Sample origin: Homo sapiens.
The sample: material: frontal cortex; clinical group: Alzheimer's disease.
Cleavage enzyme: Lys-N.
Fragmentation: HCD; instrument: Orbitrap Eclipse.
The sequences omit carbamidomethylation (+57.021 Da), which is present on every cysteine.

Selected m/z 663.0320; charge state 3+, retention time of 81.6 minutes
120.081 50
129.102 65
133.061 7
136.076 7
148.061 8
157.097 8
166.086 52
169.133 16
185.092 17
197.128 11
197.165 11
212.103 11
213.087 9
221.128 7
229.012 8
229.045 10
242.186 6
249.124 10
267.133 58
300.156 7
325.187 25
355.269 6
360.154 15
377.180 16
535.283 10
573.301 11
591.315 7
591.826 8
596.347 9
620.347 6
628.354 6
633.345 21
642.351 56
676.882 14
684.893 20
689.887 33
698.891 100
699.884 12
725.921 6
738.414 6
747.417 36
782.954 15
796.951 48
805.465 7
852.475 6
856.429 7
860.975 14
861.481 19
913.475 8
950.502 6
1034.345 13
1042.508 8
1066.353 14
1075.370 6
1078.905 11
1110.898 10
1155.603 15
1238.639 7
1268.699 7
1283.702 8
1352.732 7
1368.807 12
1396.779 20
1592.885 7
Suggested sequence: KLLEGEENRITIPVQTF (0.99)
Mods: none; Formula: C89H147N23O28; Monoisotopic mass: 1986.0786 Da; Error: -2.2 ppm; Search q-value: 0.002; From protein: Glial fibrillary acidic protein (GFAP, P14136); Residues: 368-384; Organism: Homo sapiens; Observed mass: 1986.074 Da; Specificity: one end was not made by the enzyme
Peak assignments:
120.081	immonium F
166.086	y1
169.133	b3-18(2+)
197.128	PV internal
242.186	b2
249.124	y2-18
267.133	y2
300.156	LEG internal
325.187	PVQ internal
355.269	b3
377.180	y3-18
535.283	b9(2+)
573.301	y5-18
591.315	y5
591.826	b10(2+)
633.345	b11-18(2+)
642.351	b11(2+)
689.887	b12-18(2+)
698.891	b12(2+)
738.414	b13-18(2+)
747.417	b13(2+)
796.951	b14(2+)
852.475	b15-17(2+)
860.975	b15(2+)
861.481	b15(2+) iso1
1283.702	b11
1396.779	b12
1592.885	b14